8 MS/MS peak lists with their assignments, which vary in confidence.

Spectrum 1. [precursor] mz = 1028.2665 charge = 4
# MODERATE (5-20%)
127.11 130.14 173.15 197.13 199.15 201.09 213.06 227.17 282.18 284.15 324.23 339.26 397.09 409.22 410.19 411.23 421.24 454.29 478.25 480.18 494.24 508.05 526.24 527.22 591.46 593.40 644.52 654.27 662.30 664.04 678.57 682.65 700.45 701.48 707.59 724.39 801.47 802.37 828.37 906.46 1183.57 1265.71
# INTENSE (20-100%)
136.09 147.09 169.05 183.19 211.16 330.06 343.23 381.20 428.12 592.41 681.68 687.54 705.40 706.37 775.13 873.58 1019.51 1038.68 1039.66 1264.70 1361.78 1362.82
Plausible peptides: no confident match

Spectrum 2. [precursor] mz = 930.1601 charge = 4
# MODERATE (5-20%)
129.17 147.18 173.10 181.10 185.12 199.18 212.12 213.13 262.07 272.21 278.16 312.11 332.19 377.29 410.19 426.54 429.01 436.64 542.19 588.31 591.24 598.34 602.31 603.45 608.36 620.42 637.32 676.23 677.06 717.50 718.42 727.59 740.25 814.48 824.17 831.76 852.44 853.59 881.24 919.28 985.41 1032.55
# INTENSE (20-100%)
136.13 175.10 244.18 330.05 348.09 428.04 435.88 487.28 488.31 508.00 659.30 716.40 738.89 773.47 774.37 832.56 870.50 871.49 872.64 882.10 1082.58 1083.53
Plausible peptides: unknown

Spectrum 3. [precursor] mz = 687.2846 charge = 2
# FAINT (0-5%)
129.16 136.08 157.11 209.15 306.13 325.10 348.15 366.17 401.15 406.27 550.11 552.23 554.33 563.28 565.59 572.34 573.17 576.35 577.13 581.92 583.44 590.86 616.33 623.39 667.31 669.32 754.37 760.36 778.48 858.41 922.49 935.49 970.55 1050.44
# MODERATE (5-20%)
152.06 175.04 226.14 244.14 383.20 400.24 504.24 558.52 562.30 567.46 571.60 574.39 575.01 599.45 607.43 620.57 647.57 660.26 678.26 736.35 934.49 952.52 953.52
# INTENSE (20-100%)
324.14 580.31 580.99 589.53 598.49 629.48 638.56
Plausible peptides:
* QPT(ph)PSSTPS(ph)RR: 25%
* QPT(ph)PSS(ph)TPSRR: 25%
* QPT(ph)PS(ph)STPSRR: 20%
* QPTPSS(ph)TPS(ph)RR: 15%
* something else: 15%
Peak identities for the leading candidate: 175.04 = y1; 623.39 = y10^2+; 226.14 = b2; 504.24 = b4; 157.11 = y1-H2O; 400.24 = y3-H3PO4; 598.49 = y5-H3PO4; 383.20 = y6-H2O^2+; 1050.44 = y9-H3PO4; 209.15 = b2-NH3; 406.27 = b4-H3PO4; 580.31 = b6-H3PO4; 660.26 = b6-H2O; 778.48 = b8-H3PO4; 858.41 = b8-H2O; 574.39 = y10-H3PO4^2+ or b5-NH3; 638.56 = p-H3PO4^2+; 401.15 = y3-H3PO4 13C; 599.45 = y5-H3PO4 13C

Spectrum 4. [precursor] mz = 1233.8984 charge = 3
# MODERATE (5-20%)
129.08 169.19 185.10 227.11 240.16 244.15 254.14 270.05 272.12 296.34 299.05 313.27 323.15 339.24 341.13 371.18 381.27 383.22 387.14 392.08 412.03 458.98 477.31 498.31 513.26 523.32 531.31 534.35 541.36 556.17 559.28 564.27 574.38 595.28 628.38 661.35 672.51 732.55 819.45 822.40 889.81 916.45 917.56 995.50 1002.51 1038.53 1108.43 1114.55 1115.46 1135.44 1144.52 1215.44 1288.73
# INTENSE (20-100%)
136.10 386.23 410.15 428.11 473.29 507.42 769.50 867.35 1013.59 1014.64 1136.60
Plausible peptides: no reliable match

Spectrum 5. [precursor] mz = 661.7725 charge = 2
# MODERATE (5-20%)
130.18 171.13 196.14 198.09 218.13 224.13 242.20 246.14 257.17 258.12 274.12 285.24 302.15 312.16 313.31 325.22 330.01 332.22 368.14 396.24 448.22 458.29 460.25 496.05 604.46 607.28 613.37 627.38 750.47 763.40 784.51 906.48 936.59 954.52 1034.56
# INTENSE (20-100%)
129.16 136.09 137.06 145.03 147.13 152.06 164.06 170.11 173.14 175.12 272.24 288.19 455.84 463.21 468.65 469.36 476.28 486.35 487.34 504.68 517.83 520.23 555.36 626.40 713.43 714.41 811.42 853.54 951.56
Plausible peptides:
* TATS(ph)ASAS(ph)PTLR: 90%
Modified residues: phosphorylation on S4 and phosphorylation on S8; Formula: C47H85N15O25P2
Peak identities: 175.12 = y1; 288.19 = y2; 486.35 = y4; 811.42 = y7; 173.14 = b2; 274.12 = b3; 469.36 = y4-NH3; 555.36 = y5-H3PO4; 626.40 = y6-H3PO4; 713.43 = y7-H3PO4; 784.51 = y8-H3PO4; 951.56 = y9-H3PO4; 476.28 = y9-H3PO4^2+; 145.03 = a2; 246.14 = a3; 487.34 = y4 13C; 627.38 = y6-H3PO4 13C; 714.41 = y7-H3PO4 13C

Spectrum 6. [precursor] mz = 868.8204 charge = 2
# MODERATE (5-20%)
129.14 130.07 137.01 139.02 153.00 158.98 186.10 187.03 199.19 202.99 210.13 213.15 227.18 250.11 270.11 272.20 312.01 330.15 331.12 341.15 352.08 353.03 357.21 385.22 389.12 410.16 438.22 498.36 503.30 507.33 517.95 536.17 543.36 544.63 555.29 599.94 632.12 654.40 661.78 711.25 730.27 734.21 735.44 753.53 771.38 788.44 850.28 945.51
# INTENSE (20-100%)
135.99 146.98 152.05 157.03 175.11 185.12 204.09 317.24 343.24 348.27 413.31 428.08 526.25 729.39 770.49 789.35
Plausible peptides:
* GTPSS(ph)S(ph)DSEPEGELGK: 20%
* GTPS(ph)S(ph)SDSEPEGELGK: 15%
* GTPS(ph)SS(ph)DSEPEGELGK: 15%
* GT(ph)PSSS(ph)DSEPEGELGK: 10%
* something else: 40%
Peak identities for the leading candidate: 146.98 = y1; 204.09 = y2; 317.24 = y3; 503.30 = y5; 729.39 = y7; 945.51 = y9; 158.98 = b2; 343.24 = b4; 129.14 = y1-H2O; 730.27 = y7 13C

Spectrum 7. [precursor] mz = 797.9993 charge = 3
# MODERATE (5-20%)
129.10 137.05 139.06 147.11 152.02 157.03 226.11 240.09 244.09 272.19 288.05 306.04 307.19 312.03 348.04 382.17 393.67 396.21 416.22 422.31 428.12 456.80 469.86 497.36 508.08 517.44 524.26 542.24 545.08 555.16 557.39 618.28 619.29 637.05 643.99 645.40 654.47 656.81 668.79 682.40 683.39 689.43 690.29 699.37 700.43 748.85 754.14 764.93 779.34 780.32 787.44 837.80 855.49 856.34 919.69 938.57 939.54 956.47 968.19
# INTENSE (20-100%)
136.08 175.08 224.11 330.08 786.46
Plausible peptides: no confident match

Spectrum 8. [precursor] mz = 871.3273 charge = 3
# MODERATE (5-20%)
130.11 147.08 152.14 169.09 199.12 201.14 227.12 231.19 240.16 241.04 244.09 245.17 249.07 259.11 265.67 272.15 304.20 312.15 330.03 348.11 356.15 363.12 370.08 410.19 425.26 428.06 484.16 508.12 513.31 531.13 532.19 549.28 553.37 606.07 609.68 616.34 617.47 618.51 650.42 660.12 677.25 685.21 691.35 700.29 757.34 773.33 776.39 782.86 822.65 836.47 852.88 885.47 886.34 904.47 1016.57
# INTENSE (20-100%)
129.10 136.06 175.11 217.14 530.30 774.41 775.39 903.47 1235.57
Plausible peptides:
* EKEDNS(ph)S(ph)EEEEEIEPFPEER picked at isotope +1: 99%
Modified residues: phosphorylation on S6 and phosphorylation on S7; Formula: C101H153N25O52P2
Peak identities: 175.11 = y1; 304.20 = y2; 217.14 = y3^2+; 530.30 = y4; 265.67 = y4^2+; 677.25 = y5; 774.41 = y6; 903.47 = y7; 1016.57 = y8; 616.34 = b5; 513.31 = y4-NH3; 757.34 = y6-NH3; 885.47 = y7-H2O; 240.16 = b2-H2O; 531.13 = y4 13C; 775.39 = y6 13C; 904.47 = y7 13C

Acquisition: The material is from Mus musculus. MS/MS acquired on Orbitrap Fusion Lumos. Fragment m/z values are accurate only to about 0.5.